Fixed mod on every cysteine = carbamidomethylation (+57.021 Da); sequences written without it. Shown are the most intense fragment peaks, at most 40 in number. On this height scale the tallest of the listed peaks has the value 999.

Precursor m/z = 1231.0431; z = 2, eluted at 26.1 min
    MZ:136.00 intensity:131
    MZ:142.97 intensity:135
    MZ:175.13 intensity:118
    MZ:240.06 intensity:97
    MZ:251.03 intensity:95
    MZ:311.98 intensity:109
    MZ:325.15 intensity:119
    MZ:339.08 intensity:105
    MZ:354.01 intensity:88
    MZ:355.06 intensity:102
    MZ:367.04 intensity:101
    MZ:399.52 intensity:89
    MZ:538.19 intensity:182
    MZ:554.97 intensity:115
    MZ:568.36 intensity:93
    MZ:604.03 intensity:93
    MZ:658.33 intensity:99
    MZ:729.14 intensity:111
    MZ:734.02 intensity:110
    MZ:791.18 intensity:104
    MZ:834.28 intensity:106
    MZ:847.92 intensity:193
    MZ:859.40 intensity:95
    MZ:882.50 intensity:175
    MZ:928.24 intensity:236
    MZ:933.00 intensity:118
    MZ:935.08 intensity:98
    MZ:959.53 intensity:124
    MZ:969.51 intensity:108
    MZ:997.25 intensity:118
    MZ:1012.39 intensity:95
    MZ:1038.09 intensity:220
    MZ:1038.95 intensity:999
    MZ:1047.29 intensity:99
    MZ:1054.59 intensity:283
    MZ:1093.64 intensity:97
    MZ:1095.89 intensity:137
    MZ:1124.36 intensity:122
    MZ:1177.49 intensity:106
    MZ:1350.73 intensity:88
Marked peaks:
immonium Y	136.00
b2	142.97
y1	175.13
y2	311.98
y4	604.03
b8-17	791.18
y17^2	1038.95
y9-18	1177.49
Candidates, best first:
* AAENPPEVDDVEEVAYEYEHR - 0.90
PTMs: none | Elemental formula: C106H153N27O41 | Calculated mass: 2460.0717 Da | Mass error: -0.0 ppm | Bond coverage: 5 of 20 | Protein match: LD46502p (qkr58E-3, Q95TJ8) | Position in protein: 242-262 | Order not shown by the fragments: E3-N4, P5-E17, Y18-E19

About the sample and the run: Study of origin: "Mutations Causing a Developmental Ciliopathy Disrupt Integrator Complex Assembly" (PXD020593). Organisms in this study: Drosophila melanogaster and Homo sapiens. Recorded for this sample: strain: S2. Digestion of the proteins employed trypsin. MS used: Orbitrap Fusion. MS2 resolution: low (0.5 m/z tolerance).